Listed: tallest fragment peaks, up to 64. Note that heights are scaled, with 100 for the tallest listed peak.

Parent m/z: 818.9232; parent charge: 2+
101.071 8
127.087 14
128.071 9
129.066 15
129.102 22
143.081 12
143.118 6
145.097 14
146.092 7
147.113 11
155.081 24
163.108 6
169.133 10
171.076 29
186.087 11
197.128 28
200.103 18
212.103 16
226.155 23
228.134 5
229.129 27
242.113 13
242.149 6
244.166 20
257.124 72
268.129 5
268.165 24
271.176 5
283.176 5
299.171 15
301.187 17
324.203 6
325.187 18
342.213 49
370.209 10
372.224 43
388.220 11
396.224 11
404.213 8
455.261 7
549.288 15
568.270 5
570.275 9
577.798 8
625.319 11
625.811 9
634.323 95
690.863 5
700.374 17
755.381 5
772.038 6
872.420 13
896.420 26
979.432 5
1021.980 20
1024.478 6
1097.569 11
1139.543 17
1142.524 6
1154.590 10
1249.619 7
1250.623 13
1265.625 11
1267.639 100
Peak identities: y1 (147.113), y2 (244.166), y3 (301.187), y4 (388.220), y13 (1267.639), y13++ (634.323), y14++ (690.863), b2 (129.066), b3 (200.103), b4 (257.124), b5 (370.209), b14 (1249.619), b14++ (625.319), y1-H2O (129.102), y2-H2O (226.155), y3-H2O (283.176), y13-NH3 (1250.623), y13-NH3++ (625.811), a2 (101.071), a4 (229.129), a5 (342.213), int SGP (242.113), int AGI (242.149), int GIP (268.165), int GIPG (325.187)
Best match: GAAGIPGPKGDRGDSGPK (0.90)
Modifications: none
Precursor mass error: -0.6 ppm
Matched intensity: 56%
Order not shown by the fragments: G1-A2, P6-D14

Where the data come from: Protein cleavage by trypsin. The measurements were made on Q Exactive.